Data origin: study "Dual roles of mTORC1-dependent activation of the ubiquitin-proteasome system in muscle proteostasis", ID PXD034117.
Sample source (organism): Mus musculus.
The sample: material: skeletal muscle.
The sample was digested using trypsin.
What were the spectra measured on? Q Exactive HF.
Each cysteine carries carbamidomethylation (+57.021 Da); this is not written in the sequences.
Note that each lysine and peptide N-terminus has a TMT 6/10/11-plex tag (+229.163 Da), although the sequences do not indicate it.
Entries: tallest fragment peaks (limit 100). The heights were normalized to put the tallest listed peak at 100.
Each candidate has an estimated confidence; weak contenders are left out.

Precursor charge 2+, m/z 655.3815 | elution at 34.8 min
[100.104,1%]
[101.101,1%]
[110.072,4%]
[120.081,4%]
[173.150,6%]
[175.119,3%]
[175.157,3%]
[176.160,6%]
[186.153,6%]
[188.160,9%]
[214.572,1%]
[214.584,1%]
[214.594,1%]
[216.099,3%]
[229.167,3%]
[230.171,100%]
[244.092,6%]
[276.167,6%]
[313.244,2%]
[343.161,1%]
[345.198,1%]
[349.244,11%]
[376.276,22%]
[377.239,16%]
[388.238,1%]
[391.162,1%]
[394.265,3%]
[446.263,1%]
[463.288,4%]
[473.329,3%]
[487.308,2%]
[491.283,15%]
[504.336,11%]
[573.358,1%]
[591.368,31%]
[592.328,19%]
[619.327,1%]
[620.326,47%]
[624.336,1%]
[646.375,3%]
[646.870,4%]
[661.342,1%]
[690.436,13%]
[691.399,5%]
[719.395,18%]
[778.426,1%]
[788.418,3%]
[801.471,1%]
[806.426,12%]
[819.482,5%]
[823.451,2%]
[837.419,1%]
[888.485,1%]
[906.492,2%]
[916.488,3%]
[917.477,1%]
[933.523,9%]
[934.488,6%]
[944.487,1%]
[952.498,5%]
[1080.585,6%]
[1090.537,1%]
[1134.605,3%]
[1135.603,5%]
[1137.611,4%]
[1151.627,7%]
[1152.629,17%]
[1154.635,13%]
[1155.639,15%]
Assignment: FNEVSQK (confidence 0.99)
Formula: C53[13C]8H98N12[15N]2O17 | Intensity explained: 71% | Bond coverage: 6 of 6 | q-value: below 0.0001
Annotated peaks: 120.081 is F immonium | 216.099 is internal SQ | 230.171 is whole tag | 244.092 is internal NE | 343.161 is internal NEV | 349.244 is a1 | 376.276 is y1 | 377.239 is b1 | 463.288 is a2 | 487.308 is y2-NH3 | 491.283 is b2 | 504.336 is y2 | 573.358 is y3-H2O | 591.368 is y3 | 592.328 is a3 | 620.326 is b3 | 646.375 is p-H2O^2 | 646.870 is p-NH3^2 | 690.436 is y4 | 691.399 is a4 | 719.395 is b4 | 788.418 is b5-H2O | 801.471 is y5-H2O | 806.426 is b5 | 819.482 is y5 | 906.492 is a6 | 933.523 is y6 | 934.488 is b6